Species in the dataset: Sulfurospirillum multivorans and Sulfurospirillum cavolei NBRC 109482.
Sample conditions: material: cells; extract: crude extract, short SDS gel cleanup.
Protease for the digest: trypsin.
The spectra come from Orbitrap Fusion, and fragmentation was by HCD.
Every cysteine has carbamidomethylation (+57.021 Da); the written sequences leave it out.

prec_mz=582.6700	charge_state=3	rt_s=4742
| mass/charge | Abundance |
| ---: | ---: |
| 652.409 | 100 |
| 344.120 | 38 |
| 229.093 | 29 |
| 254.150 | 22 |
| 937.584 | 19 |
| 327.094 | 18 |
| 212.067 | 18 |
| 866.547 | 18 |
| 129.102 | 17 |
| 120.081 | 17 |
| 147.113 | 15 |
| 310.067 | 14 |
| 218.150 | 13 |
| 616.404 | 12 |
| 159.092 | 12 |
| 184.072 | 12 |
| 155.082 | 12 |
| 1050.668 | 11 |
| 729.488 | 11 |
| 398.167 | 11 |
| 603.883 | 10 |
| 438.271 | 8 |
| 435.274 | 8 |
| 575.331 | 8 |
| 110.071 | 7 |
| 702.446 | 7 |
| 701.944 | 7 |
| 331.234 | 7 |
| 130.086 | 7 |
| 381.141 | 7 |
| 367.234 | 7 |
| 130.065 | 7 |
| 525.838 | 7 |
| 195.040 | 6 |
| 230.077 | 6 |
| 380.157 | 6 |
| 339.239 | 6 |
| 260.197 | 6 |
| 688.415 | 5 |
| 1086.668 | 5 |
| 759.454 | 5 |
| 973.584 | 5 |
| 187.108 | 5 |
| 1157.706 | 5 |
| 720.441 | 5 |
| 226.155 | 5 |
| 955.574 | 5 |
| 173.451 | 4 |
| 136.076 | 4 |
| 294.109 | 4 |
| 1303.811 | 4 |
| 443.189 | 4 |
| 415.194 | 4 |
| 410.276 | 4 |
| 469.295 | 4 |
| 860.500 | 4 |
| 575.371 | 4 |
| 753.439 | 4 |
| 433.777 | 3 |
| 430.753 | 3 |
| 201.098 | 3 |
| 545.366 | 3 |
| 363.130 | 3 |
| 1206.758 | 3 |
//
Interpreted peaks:
147.113	y1
218.150	y2
331.234	y3
545.366	y5
616.404	y6
729.488	y7
866.547	y8
433.777	y8²⁺
937.584	y9
469.295	y9²⁺
1050.668	y10
525.838	y10²⁺
575.371	y11²⁺
1206.758	y12
603.883	y12²⁺
1303.811	y13
652.409	y13²⁺
701.944	y14²⁺
759.454	y15²⁺
229.093	b2
344.120	b3
443.189	b4
129.102	y1-H2O
130.086	y1-NH3
212.067	b2-NH3
327.094	b3-NH3
201.098	a2
415.194	a4
155.082	int. PG
230.077	int. ND
254.150	int. VPG
367.234	int. PGVI
435.274	int. IAHI
438.271	int. PGVIA
575.331	int. PGVIAH
110.071	imm. H
702.446	y14²⁺+i
Candidate sequences:
1) NNDVPGVIAHIATILAK (0.99)
PTMs: none; Theoretical neutral mass: 1744.9836 Da; Mass error: +2.6 ppm; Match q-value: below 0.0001; Protein: D-3-phosphoglycerate dehydrogenase (serA, A0AA86DXH8); Precursor neutral mass: 1744.988 Da; Stretches of unproven order: T13-I14